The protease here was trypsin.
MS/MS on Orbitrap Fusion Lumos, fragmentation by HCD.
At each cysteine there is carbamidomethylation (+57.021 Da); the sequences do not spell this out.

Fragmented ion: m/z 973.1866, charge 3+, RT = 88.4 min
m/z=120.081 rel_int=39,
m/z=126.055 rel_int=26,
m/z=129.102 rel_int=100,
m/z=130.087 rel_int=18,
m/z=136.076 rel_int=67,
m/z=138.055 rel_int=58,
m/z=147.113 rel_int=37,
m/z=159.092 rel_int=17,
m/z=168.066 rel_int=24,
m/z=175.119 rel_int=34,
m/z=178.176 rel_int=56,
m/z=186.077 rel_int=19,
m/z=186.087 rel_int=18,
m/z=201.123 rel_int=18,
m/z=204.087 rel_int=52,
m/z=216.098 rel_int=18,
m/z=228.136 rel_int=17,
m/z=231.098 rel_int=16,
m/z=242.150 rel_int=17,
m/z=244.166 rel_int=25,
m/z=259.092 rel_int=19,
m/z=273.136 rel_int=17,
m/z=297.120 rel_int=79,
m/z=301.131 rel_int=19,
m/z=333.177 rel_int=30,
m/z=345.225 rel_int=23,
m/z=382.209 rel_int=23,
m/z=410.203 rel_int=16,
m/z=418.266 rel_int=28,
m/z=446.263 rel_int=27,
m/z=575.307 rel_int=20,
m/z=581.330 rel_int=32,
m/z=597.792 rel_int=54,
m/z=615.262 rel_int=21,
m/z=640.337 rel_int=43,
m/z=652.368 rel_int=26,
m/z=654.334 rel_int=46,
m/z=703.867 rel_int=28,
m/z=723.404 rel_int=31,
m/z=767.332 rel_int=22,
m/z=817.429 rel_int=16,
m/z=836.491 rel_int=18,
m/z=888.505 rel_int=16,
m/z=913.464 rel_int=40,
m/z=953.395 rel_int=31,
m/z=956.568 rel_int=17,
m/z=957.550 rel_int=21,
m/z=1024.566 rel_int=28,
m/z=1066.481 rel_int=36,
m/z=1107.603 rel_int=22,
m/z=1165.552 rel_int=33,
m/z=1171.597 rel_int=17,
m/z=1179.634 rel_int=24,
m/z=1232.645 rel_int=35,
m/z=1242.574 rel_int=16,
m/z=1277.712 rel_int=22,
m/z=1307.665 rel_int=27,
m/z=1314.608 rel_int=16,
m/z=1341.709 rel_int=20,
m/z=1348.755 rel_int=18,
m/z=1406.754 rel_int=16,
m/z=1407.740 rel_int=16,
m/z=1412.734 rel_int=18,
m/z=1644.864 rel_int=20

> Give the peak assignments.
{"y1": 147.11, "y4": 418.27, "y5": 581.33, "y6": 652.37, "y7": 723.40, "y8": 836.49, "y10": 1024.57, "y11": 1171.60, "y13": 1341.71, "y14": 1412.73, "b12++": 597.79, "b13": 1307.67, "b13++": 654.33, "b14++": 703.87, "b17++": 817.43, "y1-H2O": 129.10, "y1-NH3": 130.09, "y4-NH3++": 201.12, "y11-CH4SO": 1107.60, "y13-CH4SO": 1277.71, "y14-CH4SO": 1348.76, "internal SAG": 216.10, "internal VAG": 228.14, "internal AGL": 242.15, "immonium Y": 136.08}

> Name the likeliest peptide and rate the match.
KLPETGTHDSAGLVVAGLM[Oxidation]STLAAYGLTK
How sure: 0.99
Not ruled out: none found